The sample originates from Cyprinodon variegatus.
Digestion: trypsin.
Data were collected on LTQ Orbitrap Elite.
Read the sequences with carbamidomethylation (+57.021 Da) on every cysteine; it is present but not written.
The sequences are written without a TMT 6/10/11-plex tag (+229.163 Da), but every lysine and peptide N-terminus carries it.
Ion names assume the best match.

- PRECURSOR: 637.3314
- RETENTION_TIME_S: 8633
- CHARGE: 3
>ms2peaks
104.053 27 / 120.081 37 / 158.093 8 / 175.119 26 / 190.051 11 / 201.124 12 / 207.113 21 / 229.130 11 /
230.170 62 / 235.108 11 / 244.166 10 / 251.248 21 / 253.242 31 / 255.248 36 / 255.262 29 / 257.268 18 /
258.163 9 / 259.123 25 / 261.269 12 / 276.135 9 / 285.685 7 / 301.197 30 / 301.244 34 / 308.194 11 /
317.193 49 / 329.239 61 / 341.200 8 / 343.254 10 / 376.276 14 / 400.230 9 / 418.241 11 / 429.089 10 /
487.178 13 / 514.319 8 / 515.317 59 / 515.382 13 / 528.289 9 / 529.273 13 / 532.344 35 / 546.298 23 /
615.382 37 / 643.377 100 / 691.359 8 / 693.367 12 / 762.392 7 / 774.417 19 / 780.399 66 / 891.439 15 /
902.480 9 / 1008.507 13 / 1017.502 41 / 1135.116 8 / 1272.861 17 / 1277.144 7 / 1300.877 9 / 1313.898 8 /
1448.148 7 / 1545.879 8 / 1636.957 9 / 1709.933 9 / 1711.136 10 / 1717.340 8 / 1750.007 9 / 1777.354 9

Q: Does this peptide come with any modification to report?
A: Modifications to report: none.

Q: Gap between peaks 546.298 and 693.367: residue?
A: The difference is 147.069, which corresponds to phenylalanine (F), residue mass 147.068.

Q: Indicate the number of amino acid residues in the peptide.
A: Peptide length = 14 residues.

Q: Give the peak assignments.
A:
* 175.119 = y1
* 317.193 = y3
* 418.241 = y4
* 546.298 = y5
* 693.367 = y6
* 780.399 = y7
* 1008.507 = y9
* 329.239 = b1
* 515.317 = b2
* 643.377 = b3
* 774.417 = b4
* 902.480 = b5
* 1017.502 = b6
* 158.093 = y1-NH3
* 229.130 = y2-NH3
* 400.230 = y4-H2O
* 528.289 = y5-H2O
* 529.273 = y5-NH3
* 762.392 = y7-H2O
* 301.244 = a1
* 615.382 = a3
* 201.124 = internal LS
* 207.113 = internal SF-CO
* 235.108 = internal SF
* 276.135 = internal FQ
* 104.053 = Imm-M
* 120.081 = Imm-F
* 230.170 = cleaved tag

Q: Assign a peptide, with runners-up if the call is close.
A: VWQMQDLSFQTAAR (99%)

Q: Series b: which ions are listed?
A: b1, b2, b3, b4, b5 and b6.

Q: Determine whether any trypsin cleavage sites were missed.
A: There are none.

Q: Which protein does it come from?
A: UDP-glucose ceramide glucosyltransferase-like 1 (A0A3Q2CD61), residues 309 to 322; number of other genes with the same peptide: 1.